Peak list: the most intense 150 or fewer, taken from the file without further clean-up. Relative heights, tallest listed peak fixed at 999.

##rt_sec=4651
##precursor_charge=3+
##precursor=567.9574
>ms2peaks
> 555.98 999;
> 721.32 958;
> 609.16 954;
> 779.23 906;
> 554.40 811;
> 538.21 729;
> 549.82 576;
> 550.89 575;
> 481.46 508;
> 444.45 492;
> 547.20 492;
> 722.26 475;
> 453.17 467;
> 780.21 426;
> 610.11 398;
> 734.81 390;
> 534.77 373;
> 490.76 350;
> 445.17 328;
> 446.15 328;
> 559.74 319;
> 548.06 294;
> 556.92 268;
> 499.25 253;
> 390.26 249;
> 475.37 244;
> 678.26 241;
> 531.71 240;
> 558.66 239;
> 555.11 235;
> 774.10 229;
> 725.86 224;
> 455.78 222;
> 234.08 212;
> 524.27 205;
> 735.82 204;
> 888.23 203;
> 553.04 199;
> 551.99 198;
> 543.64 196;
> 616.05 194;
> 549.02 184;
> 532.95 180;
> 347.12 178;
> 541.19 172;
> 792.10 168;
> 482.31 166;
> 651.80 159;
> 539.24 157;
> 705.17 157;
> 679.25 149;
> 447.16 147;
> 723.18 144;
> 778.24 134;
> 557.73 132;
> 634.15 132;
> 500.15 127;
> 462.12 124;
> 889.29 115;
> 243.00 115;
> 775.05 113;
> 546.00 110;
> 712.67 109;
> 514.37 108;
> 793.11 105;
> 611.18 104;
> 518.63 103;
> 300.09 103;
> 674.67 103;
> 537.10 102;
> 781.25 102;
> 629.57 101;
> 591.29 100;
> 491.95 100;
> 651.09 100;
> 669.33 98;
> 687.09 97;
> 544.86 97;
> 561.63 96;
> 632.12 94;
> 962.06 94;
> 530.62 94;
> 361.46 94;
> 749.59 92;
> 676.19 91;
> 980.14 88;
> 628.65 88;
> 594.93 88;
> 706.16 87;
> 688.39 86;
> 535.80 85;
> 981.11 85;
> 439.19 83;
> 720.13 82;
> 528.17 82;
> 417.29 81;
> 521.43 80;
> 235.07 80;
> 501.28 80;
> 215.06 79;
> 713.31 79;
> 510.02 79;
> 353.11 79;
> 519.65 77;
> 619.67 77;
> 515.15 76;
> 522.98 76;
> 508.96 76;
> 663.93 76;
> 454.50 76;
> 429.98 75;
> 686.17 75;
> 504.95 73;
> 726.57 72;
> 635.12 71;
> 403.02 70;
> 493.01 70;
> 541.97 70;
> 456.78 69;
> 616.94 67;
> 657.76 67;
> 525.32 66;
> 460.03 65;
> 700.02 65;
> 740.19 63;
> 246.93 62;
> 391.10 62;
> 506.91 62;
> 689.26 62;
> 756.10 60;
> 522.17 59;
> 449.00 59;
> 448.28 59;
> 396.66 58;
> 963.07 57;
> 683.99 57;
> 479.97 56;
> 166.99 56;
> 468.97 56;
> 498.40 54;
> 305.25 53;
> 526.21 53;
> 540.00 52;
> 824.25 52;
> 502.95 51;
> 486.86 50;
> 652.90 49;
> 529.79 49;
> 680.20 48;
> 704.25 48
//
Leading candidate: EMPYIASMGIYVISK
Reliability: very likely, 95%
Modified residues: none
Molecular formula: C78H124N16O22S2
Error: -0.8 ppm
Explained intensity: 35%
Cleavages seen: 10 of 14
Neutral mass: 1700.850 Da
Order not fixed by the main ion series: E1-M2, P3-I5, S14-K15
Interpreted peaks:
234.08,y2
347.12,y3
446.15,y4
609.16,y5
779.23,y7
390.26,y7^2
455.78,y8^2
499.25,y9^2
534.77,y10^2
721.32,y13^2
634.15,b5
705.17,b6
792.10,b7
462.12,b8^2
980.14,b9
490.76,b9^2
547.20,b10^2
628.65,b11^2
678.26,b12^2
734.81,b13^2
704.25,y6-H2O
453.17,b8-H2O^2
538.21,b10-H2O^2
591.29,y11^2 or y5-H2O
610.11,y5 iso1
635.12,b5 iso1
706.16,b6 iso1
780.21,y7 iso1
793.11,b7 iso1

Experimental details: Enzyme: trypsin. Note that fragmentation was by CID. Fragments were measured at unit resolution, so match them within 0.5 m/z.